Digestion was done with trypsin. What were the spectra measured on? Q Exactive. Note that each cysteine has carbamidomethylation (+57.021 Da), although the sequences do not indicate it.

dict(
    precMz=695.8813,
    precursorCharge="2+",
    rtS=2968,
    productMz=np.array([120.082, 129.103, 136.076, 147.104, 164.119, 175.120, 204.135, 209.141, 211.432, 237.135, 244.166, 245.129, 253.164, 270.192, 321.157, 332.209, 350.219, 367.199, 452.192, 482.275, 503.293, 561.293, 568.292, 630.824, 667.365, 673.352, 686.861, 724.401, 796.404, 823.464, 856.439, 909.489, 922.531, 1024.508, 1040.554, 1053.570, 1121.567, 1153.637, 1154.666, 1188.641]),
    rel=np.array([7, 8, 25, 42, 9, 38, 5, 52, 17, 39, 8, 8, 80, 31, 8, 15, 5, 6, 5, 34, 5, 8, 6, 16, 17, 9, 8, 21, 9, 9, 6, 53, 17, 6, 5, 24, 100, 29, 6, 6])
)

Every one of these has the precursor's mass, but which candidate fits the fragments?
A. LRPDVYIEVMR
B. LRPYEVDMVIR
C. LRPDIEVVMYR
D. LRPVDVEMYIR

C fits best.

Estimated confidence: secure
Fragment annotation:
Imm-Y	136.076
y1	175.120
b2-NH3	253.164
b2	270.192
y2-NH3	321.157
b3-NH3	350.219
y3-NH3	452.192
b4	482.275
y9^2+	561.293
y4	568.292
y10-NH3^2+	630.824
y5	667.365
precursor-H2O^2+	686.861
b6	724.401
y6	796.404
b7	823.464
y7	909.489
b8	922.531
y8	1024.508
b9	1053.570
y9	1121.567